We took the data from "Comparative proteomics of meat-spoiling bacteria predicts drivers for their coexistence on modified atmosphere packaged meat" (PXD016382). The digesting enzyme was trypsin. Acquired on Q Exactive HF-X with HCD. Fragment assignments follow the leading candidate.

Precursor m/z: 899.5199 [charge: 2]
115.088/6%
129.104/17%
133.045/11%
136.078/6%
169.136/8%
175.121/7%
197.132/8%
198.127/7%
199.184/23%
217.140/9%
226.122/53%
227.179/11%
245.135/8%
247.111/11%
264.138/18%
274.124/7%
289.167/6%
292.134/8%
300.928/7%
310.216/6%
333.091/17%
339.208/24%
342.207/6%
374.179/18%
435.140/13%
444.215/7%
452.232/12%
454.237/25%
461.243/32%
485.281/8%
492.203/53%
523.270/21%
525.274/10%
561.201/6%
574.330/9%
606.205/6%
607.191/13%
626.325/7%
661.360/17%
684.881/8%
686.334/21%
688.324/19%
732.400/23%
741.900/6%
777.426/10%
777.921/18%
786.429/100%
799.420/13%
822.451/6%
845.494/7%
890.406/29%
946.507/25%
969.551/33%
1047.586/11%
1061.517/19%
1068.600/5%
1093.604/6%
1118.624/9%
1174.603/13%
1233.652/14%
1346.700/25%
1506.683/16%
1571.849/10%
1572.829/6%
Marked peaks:
  199.184 a2
  227.179 b2
  339.208 internal LPQ
  444.215 y4-17
  454.237 internal PQLD
  461.243 y4
  485.281 internal IKEN
  525.274 internal PQLDA
  574.330 y5
  626.325 internal PQLDAT
  661.360 y6
  732.400 y7
  777.426 y15-18^2
  777.921 y15-17^2
  786.429 y15^2
  845.494 y8
  1047.586 y10
  1118.624 y11
  1233.652 y12
  1571.849 y15
Shortlist:
- LLPQLDATTIASIKENA (0.99)
Observed mass: 1797.025 Da
Further peaks fit a co-eluting peptide: QYC(+57.02)GDLDFLYAYNR, charge 2, m/z 899.41; its peaks: y1 175.121, y2 289.167, b2 292.134, y3 452.232, y4 523.270, y5 686.334, y6 799.420, y8 1061.517, y9 1174.603, y12 1506.683